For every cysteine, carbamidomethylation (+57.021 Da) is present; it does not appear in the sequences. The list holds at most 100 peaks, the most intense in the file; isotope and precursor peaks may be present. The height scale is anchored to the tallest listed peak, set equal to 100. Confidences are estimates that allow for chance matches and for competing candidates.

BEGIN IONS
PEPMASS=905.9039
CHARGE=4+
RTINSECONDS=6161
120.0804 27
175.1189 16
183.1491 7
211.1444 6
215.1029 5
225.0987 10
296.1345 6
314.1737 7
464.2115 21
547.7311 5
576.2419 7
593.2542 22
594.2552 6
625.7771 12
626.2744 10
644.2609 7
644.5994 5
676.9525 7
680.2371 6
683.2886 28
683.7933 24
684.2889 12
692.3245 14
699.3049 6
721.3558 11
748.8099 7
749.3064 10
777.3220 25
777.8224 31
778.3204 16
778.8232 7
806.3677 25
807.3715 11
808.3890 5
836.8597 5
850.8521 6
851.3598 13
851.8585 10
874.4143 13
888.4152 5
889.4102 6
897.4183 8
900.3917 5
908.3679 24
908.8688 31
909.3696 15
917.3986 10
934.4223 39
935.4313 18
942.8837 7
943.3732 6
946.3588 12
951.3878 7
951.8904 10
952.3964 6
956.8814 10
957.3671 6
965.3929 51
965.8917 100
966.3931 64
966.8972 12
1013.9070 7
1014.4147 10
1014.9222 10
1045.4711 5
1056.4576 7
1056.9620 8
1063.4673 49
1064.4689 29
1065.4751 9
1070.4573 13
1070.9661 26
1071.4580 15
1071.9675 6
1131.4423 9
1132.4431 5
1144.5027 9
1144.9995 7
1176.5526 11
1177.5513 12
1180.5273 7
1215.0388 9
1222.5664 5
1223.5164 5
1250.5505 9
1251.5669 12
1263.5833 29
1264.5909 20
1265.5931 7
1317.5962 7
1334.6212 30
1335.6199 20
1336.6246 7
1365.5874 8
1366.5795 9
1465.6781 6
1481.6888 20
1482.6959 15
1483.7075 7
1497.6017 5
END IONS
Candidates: {"SHAICHDLCGVDMGFDNPLFASLEQNVESSDR": "firm, 99%"}
Modified residues: only the fixed ones; Monoisotopic mass: 3619.5766 Da; Intensity explained: 78%; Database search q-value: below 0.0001; Taxon: Toxoplasma gondii; Observed mass: 3619.586 Da; Residues whose order the peaks leave open: S1-H2, I4-L8, E24-Q25, S29-D31
Peak annotations: 120.0804 -> F immonium | 175.1189 -> y1 | 183.1491 -> internal PL-28 | 211.1444 -> internal PL | 215.1029 -> internal VD | 225.0987 -> b2 | 296.1345 -> b3 | 464.2115 -> y4 | 547.7311 -> b9(2+) | 576.2419 -> b10(2+) | 593.2542 -> y5 | 594.2552 -> y5 isotope | 625.7771 -> b11(2+) | 626.2744 -> b11(2+) isotope | 683.2886 -> b12(2+) | 683.7933 -> b12(2+) isotope | 684.2889 -> b12(2+) 2nd isotope | 692.3245 -> y6 | 748.8099 -> b13(2+) | 749.3064 -> b13(2+) isotope | 777.3220 -> b14(2+) | 777.8224 -> b14(2+) isotope | 778.3204 -> b14(2+) 2nd isotope | 778.8232 -> b14(2+) 3rd isotope | 806.3677 -> y7 | 807.3715 -> y7 isotope | 850.8521 -> b15(2+) | 908.3679 -> b16(2+) | 908.8688 -> b16(2+) isotope | 909.3696 -> b16(2+) 2nd isotope | 917.3986 -> y8-17 | 934.4223 -> b8 | 935.4313 -> b8 isotope | 956.8814 -> b17-17(2+) | 965.3929 -> b17(2+) | 965.8917 -> b17(2+) isotope | 966.3931 -> b17(2+) 2nd isotope | 966.8972 -> b17(2+) 3rd isotope | 1013.9070 -> b18(2+) | 1014.4147 -> b18(2+) isotope | 1014.9222 -> b18(2+) 2nd isotope | 1063.4673 -> y9 | 1064.4689 -> y9 isotope | 1065.4751 -> y9 2nd isotope | 1070.4573 -> b19(2+) | 1070.9661 -> b19(2+) isotope | 1176.5526 -> y10 | 1177.5513 -> y10 isotope | 1250.5505 -> b11 | 1263.5833 -> y11 | 1264.5909 -> y11 isotope | 1265.5931 -> y11 2nd isotope | 1317.5962 -> y12-17 | 1334.6212 -> y12 | 1335.6199 -> y12 isotope | 1336.6246 -> y12 2nd isotope | 1481.6888 -> y13 | 1482.6959 -> y13 isotope | 1483.7075 -> y13 2nd isotope

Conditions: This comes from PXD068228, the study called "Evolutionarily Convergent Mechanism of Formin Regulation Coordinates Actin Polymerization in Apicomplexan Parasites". Derived from Toxoplasma gondii ME49. The sample: strain: ME49; extract: in-gel tryptic digest. Digestion protease: trypsin. Recorded on Orbitrap Eclipse.